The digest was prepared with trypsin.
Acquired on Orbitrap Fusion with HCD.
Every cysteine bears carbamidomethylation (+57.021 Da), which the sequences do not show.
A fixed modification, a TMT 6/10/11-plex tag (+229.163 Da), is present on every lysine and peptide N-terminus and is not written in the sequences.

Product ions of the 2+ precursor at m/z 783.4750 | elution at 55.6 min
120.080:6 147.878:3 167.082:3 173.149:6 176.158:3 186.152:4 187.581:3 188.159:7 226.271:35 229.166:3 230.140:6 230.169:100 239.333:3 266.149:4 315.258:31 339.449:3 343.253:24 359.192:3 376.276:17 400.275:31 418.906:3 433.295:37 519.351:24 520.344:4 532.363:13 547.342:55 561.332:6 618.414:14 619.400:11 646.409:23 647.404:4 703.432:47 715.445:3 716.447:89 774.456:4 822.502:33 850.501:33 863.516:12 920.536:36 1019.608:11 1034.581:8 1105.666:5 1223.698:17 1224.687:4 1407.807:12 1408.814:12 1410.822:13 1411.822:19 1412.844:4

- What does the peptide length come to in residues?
  It contains 11 residues.

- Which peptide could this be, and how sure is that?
    IGFVGFPSVGK (very high)

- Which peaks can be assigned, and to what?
  230.169 [intact tag] | 716.447 [y5] | 547.342 [b3] | 703.432 [b5] | 433.295 [y2] | 920.536 [y7] | 822.502 [a6] | 850.501 [b6] | 400.275 [b2] | 315.258 [a1] | 519.351 [a3] | 343.253 [b1] | 646.409 [b4] | 1223.698 [y10] | 376.276 [y1] | 618.414 [a4] | 532.363 [y3] | 863.516 [y6] | 619.400 [y4] | 1019.608 [y8] | 1034.581 [b8] | 120.080 [imm(F)]

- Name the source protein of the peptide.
  Developmentally-regulated GTP-binding protein 1 (DRG1, Q9Y295), residues 67 to 77.

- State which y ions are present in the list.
  y1, y2, y3, y4, y5, y6, y7, y8 and y10.

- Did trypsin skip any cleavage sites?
  Missed sites: 0.

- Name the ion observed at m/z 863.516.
  m/z: 863.516 | Ion: y6 | Description: the last 6 residues (FPSVGK), charge 1+